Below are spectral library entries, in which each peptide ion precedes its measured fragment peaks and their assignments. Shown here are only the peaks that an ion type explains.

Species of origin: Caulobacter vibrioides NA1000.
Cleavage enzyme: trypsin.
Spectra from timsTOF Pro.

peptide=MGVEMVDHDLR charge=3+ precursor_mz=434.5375
270.646	25	y4 2+
288.202	96	y2
328.161	35	y5 2+
386.204	15	y3-NH3
403.230	12	y3
498.739	14	y8-H2O 2+
507.737	20	y8 2+
540.289	65	y4
655.315	100	y5
754.378	71	y6
885.429	62	y7
1014.457	32	y8
Assignment confidence: confident

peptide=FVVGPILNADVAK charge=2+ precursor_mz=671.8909
211.146	1	internal PI
218.147	2	y2
219.148	24	a2
247.143	22	b2
268.166	5	internal GPI
301.113	3	internal NAD
317.216	5	y3
346.210	7	b3
367.234	2	internal VGPI
381.248	3	internal GPIL
400.186	3	internal NADV
403.234	13	b4
432.248	8	y4
438.269	2	internal PILN
503.282	10	y5
548.825	10	y11 2+
600.299	1	y6-NH3
613.374	1	b6
617.327	33	y6
624.336	8	internal PILNAD
730.409	47	y7
843.494	13	y8
940.547	100	y9
997.570	97	y10
1078.619	2	y11-H2O
1096.638	16	y11
Assignment confidence: confident

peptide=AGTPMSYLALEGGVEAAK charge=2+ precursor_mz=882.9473
249.159	4	internal YL-CO
277.153	6	internal YL
316.131	9	internal PMS
348.194	5	internal YLA
418.233	6	y4
440.197	4	b5-H2O
458.206	7	b5
479.196	5	internal PMSY
517.298	6	y5
527.226	10	b6-H2O
545.239	7	b6
574.321	8	y6
592.280	7	internal PMSYL
631.341	34	y7
690.290	17	b7-H2O
708.302	17	b7
742.377	3	y8-H2O
759.390	3	y15-H2O 2+
760.383	30	y8
803.376	12	b8-H2O
809.913	10	y16-H2O 2+
821.381	14	b8
944.504	42	y10
987.497	5	b10-H2O
1005.516	6	b10
1057.591	26	y11
1116.543	5	b11-H2O
1134.552	8	b11
1307.687	6	y13
1535.779	100	y15
1764.885	88	prec
Assignment confidence: confident

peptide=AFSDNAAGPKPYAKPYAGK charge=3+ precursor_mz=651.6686
233.128	4	internal PY-CO
261.122	4	internal PY
306.145	3	b3
332.158	2	internal PYA
388.146	3	internal SDNA
438.233	5	y4
535.289	28	y5
578.963	6	y17 3+
589.223	2	b6-NH3
663.393	3	y6
709.895	9	y14 2+
734.422	3	y7
994.531	11	y9
1219.690	5	y11
1276.697	6	y12
1347.744	23	y13
1532.830	14	y15
1647.841	12	y16
1716.863	10	y17-H2O
1734.884	100	y17
1864.934	12	y18-NH3
1881.958	24	y18
Assignment confidence: confident